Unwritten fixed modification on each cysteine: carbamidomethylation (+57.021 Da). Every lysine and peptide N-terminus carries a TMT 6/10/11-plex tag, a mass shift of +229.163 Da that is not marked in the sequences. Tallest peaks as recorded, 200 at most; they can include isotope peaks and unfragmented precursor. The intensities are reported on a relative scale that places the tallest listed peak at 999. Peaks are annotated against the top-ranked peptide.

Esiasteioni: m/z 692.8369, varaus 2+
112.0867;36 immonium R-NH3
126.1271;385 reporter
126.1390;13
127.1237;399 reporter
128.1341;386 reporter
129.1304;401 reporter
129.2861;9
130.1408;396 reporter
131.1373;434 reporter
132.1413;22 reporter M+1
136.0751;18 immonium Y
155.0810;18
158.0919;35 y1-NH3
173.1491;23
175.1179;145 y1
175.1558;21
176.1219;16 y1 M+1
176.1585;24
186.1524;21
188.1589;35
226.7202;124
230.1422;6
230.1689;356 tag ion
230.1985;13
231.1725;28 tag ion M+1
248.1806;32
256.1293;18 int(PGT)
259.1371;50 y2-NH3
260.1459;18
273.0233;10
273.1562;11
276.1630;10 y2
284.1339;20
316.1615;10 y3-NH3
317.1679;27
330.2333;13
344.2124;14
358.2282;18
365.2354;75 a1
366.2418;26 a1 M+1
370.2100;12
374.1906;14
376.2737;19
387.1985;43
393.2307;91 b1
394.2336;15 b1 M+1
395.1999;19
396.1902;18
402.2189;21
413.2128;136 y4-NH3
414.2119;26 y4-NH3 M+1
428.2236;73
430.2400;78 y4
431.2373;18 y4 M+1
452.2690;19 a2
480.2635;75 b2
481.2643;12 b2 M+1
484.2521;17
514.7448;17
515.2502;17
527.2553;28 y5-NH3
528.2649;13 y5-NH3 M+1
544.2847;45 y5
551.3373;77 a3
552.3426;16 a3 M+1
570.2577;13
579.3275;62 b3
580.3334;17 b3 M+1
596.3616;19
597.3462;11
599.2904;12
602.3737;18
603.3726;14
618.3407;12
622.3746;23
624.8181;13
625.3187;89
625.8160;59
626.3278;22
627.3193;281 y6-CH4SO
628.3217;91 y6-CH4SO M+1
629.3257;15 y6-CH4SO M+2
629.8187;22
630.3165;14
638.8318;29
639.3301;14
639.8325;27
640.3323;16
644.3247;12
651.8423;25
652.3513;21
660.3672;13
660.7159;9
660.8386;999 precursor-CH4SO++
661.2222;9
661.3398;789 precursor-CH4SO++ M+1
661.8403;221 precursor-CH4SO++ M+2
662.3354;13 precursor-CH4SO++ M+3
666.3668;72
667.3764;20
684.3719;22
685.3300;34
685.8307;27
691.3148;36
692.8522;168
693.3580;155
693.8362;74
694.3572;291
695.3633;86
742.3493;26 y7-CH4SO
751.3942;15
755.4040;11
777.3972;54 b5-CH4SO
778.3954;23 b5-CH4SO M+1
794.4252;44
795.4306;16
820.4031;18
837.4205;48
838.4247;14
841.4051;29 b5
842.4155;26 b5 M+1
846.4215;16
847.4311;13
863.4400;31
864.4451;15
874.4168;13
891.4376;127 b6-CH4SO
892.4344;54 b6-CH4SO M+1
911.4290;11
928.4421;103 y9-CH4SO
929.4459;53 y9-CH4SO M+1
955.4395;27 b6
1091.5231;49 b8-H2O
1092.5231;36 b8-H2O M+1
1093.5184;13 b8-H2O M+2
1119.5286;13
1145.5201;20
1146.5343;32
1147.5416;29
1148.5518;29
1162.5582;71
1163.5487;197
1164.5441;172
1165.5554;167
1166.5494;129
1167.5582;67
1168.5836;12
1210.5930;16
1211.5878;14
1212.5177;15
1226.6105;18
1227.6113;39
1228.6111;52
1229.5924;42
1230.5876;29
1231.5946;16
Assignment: YSVDM[Oxidation]NPGTR, confident
Mods: oxidation on M5
Elemental formula: C55[13C]4H94N15[15N]O20S
Precursor mass error: -4.6 ppm
Matched intensity: 66%
Residues whose order the peaks leave open: D4-M5, P7-G8

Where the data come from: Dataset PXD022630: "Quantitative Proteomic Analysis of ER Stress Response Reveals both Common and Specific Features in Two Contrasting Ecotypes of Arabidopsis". The sample analysed here came from Arabidopsis thaliana. Recorded for this sample: material: whole seedlings. Protein digestion was performed with trypsin. The fragmentation method was HCD, and the measurements were made on Q Exactive.